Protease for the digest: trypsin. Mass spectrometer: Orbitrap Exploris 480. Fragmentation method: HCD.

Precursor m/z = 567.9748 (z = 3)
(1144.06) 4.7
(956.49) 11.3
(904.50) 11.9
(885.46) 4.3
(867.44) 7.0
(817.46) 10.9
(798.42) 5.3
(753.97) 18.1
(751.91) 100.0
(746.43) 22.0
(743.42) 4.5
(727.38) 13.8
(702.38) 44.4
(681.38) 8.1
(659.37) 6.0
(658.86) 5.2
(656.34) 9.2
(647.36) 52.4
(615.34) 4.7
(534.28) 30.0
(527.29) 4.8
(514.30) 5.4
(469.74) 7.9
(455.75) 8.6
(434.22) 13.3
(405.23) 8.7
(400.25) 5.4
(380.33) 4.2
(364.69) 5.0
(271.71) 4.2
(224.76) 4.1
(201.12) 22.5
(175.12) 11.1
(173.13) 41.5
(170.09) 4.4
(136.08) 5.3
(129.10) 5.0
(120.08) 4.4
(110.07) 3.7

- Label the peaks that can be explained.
  175.12 → y1
405.23 → y3
434.22 → b10-H2O++
469.74 → b11-H2O++
527.29 → b6
534.28 → y4
647.36 → y5
656.34 → b7
727.38 → b8
746.43 → y6
798.42 → b9
817.46 → y7
867.44 → b10-H2O
885.46 → b10
904.50 → y8
956.49 → b11

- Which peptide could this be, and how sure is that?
  AGNKGVEAASAVLEMVR
Estimated confidence: 99%

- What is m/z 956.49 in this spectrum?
  That peak, m/z 956.49, is b11: the first 11 residues (AGNKGVEAASA), charge 1+.

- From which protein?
  6,7-dimethyl-8-ribityllumazine synthase (ribH, A0A4P6I4W3, Solidesulfovibrio carbinolicus), residues 135 to 151.

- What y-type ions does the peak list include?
  y1, y3, y4, y5, y6, y7 and y8.